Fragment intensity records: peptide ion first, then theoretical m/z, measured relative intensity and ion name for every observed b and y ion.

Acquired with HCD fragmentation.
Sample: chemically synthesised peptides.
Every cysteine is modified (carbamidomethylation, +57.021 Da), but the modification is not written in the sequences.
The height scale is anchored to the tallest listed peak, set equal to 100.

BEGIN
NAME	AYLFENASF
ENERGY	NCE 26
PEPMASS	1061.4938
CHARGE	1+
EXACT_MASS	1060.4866
	166.086	2% = y1
	235.108	23% = b2
	253.118	9% = y2
	324.155	3% = y3
	348.192	58% = b3
	438.198	8% = y4
	495.260	21% = b4
	567.241	16% = y5
	624.303	30% = b5
	714.309	22% = y6
	738.346	27% = b6
	809.383	100% = b7
	827.393	12% = y7
	896.415	21% = b8
END

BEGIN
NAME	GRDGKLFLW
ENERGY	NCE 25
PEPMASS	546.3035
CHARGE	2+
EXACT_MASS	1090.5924
	205.097	25% = y1
	214.130	2% = b2
	314.182	3% = b6²⁺
	318.181	27% = y2
	329.157	2% = b3
	387.716	15% = b7²⁺
	444.259	100% = b8²⁺
	465.250	3% = y3
	514.273	12% = b5
	517.793	2% = y8²⁺
	627.357	23% = b6
	774.426	26% = b7
	878.477	2% = y7
	887.510	18% = b8
END

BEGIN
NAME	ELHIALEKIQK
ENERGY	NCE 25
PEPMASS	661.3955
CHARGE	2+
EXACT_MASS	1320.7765
	147.113	6% = y1
	275.171	8% = y2
	380.193	53% = b3
	388.255	6% = y3
	493.277	28% = b4
	516.350	15% = y4
	540.332	100% = y9²⁺
	564.314	15% = b5
	588.343	7% = b10²⁺
	596.874	14% = y10²⁺
	645.393	8% = y5
	758.477	18% = y6
	806.441	9% = b7
	829.514	74% = y7
	942.598	45% = y8
	1047.620	8% = b9
	1175.678	14% = b10
END

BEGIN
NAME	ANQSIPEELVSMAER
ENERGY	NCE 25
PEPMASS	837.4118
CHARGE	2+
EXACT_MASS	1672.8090
	186.087	1% = b2
	314.146	6% = b3
	375.199	2% = y3
	401.178	8% = b4
	514.262	13% = b5
	580.784	3% = y10²⁺
	593.271	5% = y5
	692.340	2% = y6
	744.872	1% = y13²⁺
	805.424	2% = y7
	934.466	2% = y8
	1063.509	2% = y9
	1160.562	100% = y10
	1273.646	4% = y11
	1360.678	4% = y12
END